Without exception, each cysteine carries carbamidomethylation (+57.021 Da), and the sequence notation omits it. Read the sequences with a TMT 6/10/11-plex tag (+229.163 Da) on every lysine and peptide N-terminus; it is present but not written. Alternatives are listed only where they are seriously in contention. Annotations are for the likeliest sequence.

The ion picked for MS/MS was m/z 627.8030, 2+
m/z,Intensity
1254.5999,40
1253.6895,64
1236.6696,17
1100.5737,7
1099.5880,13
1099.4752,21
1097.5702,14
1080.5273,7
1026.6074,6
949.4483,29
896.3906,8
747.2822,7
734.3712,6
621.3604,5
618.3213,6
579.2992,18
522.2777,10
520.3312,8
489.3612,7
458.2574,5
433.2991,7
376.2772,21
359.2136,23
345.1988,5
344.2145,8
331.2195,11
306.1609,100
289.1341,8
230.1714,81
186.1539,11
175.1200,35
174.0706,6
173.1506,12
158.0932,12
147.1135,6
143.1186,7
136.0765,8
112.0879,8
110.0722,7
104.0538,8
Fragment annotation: 306.1609 y2, 230.1714 cleaved tag, 1254.5999 precursor, 175.1200 y1, 949.4483 b7, 359.2136 b1, 579.2992 b3, 158.0932 y1-NH3, 331.2195 a1, 522.2777 b2, 136.0765 imm(Y), 289.1341 y2-NH3, 896.3906 y8, 104.0538 imm(M), 112.0879 imm(R-NH3)
Potential peptides:
* EYGPGTDMR: very high, 99%
Elemental formula: C50[13C]4H84N13[15N]O18S
Calculated mass: 1253.5913 Da
Precursor error: +0.1 ppm
Organism: Cupriavidus necator
Precursor neutral mass: 1253.591 Da
Specificity: one end was not made by the enzyme
Residues the ladder does not order: P4-D7

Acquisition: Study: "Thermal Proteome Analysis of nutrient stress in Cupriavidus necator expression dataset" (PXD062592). Species of origin: Cupriavidus necator H16. Sample conditions: strain: H16; material: cells. Digestion was done with trypsin. The data come from Q Exactive. Peaks come from MaxQuant's processed lists, in which most multiply charged fragments are given as 1+.